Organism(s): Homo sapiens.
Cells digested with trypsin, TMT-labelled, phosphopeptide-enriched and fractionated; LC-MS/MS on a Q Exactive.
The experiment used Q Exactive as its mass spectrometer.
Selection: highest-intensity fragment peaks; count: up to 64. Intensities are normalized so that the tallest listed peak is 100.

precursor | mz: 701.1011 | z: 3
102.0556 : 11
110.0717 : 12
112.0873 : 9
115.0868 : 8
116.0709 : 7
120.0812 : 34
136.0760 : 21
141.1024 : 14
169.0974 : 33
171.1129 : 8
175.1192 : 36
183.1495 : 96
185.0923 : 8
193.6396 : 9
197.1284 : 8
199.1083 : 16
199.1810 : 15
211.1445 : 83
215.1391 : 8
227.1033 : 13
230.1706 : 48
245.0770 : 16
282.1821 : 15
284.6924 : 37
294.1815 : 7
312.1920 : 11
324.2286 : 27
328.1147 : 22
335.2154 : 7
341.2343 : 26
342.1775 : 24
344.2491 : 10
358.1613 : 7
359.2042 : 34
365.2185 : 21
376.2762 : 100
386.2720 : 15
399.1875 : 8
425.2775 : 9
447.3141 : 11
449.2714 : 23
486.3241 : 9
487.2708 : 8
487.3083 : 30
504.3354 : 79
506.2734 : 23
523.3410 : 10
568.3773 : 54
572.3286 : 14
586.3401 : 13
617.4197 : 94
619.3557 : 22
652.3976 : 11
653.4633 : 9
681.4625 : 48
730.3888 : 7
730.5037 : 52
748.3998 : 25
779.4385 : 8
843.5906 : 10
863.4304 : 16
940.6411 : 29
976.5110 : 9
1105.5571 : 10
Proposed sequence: (tmt)-RVT(ph)LPAITPIILQK(tmt)
Conf.: 99%
Mods: a TMT 6/10/11-plex tag on the N-terminus, phosphorylation on T3 and a TMT 6/10/11-plex tag on K14 | Calculated monoisotopic mass: 2100.2841 Da | Matched intensity: 66% | Backbone bonds with an ion: 8 of 13 | Precursor neutral mass: 2100.281 Da | Residues whose order the peaks leave open: V2-L4, P5-T8
Peak assignments: {"376.28": "y1", "183.15": "internal-LP-CO", "617.42": "y3", "211.14": "internal-LP", "504.34": "y2", "568.38": "b3-H3PO4", "730.50": "y4", "230.17": "whole tag", "681.46": "b4-H3PO4", "284.69": "b3-H3PO4^2", "169.10": "internal-PA", "487.31": "y2-NH3", "940.64": "y6", "324.23": "internal-PII", "341.23": "b4-H3PO4^2", "199.11": "internal-TP", "282.18": "internal-LPA", "386.27": "b1", "141.10": "internal-PA-CO", "572.33": "b8-H2O^2", "312.19": "internal-ITP", "843.59": "y5", "193.64": "b1^2", "425.28": "b6-H3PO4^2", "112.09": "imm R-NH3", "486.32": "y2-H2O", "779.44": "b4", "171.11": "internal-TP-CO", "215.14": "internal-IT", "197.13": "internal-IT-H2O", "294.18": "internal-ITP-H2O"}